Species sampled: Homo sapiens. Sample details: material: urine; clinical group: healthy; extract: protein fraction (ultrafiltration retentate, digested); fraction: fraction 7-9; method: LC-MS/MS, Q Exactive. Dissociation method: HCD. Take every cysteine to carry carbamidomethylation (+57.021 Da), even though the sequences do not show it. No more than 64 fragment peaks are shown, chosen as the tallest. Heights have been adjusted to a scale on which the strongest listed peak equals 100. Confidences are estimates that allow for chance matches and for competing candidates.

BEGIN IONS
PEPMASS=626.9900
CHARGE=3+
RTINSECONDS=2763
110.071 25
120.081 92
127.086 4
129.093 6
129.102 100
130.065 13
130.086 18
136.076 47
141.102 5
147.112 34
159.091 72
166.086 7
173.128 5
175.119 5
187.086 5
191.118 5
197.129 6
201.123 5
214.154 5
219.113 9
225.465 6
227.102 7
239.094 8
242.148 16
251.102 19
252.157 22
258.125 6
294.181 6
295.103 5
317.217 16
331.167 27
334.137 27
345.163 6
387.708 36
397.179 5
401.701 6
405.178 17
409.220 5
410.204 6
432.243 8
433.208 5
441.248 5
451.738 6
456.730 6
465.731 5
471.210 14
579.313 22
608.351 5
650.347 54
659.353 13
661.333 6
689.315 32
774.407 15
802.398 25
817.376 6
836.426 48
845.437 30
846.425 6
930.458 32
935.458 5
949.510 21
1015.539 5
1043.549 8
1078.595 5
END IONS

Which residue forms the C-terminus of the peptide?
K, that is, lysine.

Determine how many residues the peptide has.
16 residues in total.

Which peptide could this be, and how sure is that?
  GPCRAFIQLWAFDAVK (0.90)

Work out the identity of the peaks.
129.102 → y1-H2O
120.081 → Imm-F
159.091 → Imm-W
650.347 → y6
836.426 → y7
147.112 → y1
930.458 → b8
689.315 → b6
334.137 → AFD internal
802.398 → b7
579.313 → y5
949.510 → y8
130.086 → y1-NH3
405.178 → AFDA internal
317.217 → y3
242.148 → IQ internal
774.407 → a7
471.210 → b4
219.113 → AF internal
432.243 → y4
1043.549 → b9
227.102 → b4-H2O++
258.125 → WA internal
401.701 → b7++
456.730 → b8-H2O++
410.204 → y7-NH3++
345.163 → b6++
433.208 → FDAV internal
465.731 → b8++
1015.539 → a9
214.154 → IQ-CO internal
191.118 → AF-CO internal
127.086 → a2

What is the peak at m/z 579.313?
You are looking at y5 at m/z 579.313, which corresponds to the last 5 residues (FDAVK), charge 1+.

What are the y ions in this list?
y1, y3, y4, y5, y6, y7 and y8.